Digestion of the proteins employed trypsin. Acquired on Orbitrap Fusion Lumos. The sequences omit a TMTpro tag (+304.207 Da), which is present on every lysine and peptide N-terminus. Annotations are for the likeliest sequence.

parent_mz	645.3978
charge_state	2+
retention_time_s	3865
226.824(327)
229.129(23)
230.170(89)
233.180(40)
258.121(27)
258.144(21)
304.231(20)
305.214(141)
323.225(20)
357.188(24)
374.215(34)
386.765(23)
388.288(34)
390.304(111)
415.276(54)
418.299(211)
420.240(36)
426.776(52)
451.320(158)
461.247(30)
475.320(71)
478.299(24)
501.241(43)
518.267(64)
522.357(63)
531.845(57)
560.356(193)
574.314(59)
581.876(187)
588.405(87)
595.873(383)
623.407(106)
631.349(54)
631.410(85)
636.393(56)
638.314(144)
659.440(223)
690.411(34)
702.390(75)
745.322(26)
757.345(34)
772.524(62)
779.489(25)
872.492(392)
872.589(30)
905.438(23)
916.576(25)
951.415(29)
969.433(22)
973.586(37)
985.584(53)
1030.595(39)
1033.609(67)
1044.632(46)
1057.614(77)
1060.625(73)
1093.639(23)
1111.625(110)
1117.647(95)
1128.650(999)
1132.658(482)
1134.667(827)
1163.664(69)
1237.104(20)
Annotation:
ion	m/z
y2-NH3	229.129
internal-LGS	258.144
intact tag	305.214
y4-NH3	357.188
y4	374.215
a1	390.304
b1	418.299
y5	461.247
b2	475.320
y6-NH3	501.241
y6	518.267
b3	588.405
y7	631.349
prec-H2O^2	636.393
b4	659.440
y8	702.390
b5	772.524
y10	872.492
b7	916.576
b8	973.586
b9	1044.632
Rank 1: IGLALGSGAAR
Conf.: almost certain
Runners-up: n/a
Modifications: only the fixed ones
Chemical formula: C50[13C]7H101N15[15N]2O16
Theoretical neutral mass: 1288.7788 Da
Share of listed intensity explained: 26%
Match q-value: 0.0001